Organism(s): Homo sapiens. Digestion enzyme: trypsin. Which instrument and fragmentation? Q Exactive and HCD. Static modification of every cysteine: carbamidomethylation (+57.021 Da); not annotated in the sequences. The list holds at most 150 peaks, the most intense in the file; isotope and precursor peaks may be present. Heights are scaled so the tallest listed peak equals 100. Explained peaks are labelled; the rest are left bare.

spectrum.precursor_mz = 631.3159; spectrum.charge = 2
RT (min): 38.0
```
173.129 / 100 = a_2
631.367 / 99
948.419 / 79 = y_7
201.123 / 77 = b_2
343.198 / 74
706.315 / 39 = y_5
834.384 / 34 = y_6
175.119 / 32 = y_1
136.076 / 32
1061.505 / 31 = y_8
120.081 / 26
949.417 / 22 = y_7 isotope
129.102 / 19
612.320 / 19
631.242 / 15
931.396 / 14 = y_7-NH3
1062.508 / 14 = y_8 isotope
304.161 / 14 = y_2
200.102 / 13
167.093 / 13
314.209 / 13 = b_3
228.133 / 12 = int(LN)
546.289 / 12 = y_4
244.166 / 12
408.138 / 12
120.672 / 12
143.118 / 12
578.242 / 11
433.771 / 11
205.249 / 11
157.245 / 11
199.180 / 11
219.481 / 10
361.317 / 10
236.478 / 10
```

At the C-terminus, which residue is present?
R = arginine.

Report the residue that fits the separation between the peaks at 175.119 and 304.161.
Observed difference: 129.042. Matching residue: glutamate (E). Residue mass: 129.043.

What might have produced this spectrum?
1. SLLNQCIEER - 99%

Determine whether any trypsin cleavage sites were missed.
No, none.

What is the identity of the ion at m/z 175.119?
m/z 175.119, ion y_1, the last residue (R), charge 1+.

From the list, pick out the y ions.
y1, y2, y4, y5, y6, y7 and y8.